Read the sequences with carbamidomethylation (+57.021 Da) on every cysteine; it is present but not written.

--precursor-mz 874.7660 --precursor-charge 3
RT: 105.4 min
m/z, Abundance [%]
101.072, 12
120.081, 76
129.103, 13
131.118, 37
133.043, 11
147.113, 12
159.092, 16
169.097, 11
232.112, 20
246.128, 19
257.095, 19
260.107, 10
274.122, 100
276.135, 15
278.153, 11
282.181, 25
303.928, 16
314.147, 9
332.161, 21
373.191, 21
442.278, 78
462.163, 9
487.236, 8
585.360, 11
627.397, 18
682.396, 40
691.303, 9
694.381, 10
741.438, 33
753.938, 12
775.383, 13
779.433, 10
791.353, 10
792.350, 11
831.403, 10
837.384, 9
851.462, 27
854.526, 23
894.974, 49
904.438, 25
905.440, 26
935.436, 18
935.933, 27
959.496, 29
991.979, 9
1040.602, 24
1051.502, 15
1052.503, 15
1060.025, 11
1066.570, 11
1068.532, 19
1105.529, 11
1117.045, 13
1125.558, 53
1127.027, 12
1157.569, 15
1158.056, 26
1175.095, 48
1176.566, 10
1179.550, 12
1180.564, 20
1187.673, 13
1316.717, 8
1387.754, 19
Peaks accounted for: b2 274.122; y4 442.278; imm(F) 120.081; y20^2+ 1125.558; y17^2+ 894.974; y21^2+ 1175.095; y7 741.438; y18^2+ 959.496; y16^2+ 851.462; y9 1040.602; y8 854.526; b3 373.191; internal-CV-CO 232.112; a2 246.128; y12 1387.754; y19^2+ 1068.532; y6 627.397; imm(W) 159.092; y20-NH3^2+ 1117.045; y10 1187.673; y19-NH3^2+ 1060.025; imm(C(cam)) 133.043; y12^2+ 694.381; internal-CV 260.107; y14^2+ 779.433; internal-NW[Dioxidation]E 462.163; y11 1316.717; b4 487.236
Peptide matches:
* ICVNW[Dioxidation]ESGSGIAEFWLNGKPLGR | high
Chemical formula: C117H176N32O35S
Precursor error: +2.5 ppm
Share of listed intensity explained: 57%
Backbone bonds with an ion: 15 of 22
Protein match: Pentraxin family member (Mptx1, A0A0R4J077)
Observed mass: 2621.276 Da
Residues whose order the peaks leave open: I1-C2, G8-S9, G10-I11, G18-K19, P20-R23

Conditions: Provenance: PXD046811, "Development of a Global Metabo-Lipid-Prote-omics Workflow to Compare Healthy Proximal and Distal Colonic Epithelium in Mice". Sampled organism(s): Mus musculus. The sample: genotype: wild type; health: healthy. Digested with trypsin. Acquired on Q Exactive HF-X with HCD.